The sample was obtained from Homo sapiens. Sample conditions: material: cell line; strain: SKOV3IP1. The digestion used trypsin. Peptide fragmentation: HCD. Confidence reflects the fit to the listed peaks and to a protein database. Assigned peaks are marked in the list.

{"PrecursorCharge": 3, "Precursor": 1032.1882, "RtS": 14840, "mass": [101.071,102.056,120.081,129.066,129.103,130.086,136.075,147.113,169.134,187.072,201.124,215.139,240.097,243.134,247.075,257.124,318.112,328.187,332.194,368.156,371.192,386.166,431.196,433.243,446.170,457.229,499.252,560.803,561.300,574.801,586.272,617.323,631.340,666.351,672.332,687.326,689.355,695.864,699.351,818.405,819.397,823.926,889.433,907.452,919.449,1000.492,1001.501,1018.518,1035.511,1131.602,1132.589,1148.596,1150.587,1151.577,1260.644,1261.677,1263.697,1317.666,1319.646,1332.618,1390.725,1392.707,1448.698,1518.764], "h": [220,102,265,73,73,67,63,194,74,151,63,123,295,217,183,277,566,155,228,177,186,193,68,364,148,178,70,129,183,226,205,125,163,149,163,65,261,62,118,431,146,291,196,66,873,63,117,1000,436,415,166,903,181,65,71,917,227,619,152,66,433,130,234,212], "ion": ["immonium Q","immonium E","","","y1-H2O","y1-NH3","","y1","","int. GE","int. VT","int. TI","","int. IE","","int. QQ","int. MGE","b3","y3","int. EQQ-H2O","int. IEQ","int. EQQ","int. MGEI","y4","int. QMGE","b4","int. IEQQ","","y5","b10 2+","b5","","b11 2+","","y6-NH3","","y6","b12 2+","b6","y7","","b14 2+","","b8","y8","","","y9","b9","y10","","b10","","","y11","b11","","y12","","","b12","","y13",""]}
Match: (ac)-ATIEEIAHQIIEQQMGEIVTEQQTGQK
Match confidence: confident, 99%
Mods: acetylation on the N-terminus
Elemental formula: C131H216N36O48S
Explained intensity: 79%
Cleavages seen: 21 of 26
Protein match: Nuclear receptor subfamily 2 group C member 1 (NR2C1, P13056)
Precursor neutral mass: 3093.543 Da
Order taken from the database: A1-I3, A7-H8, G25-Q26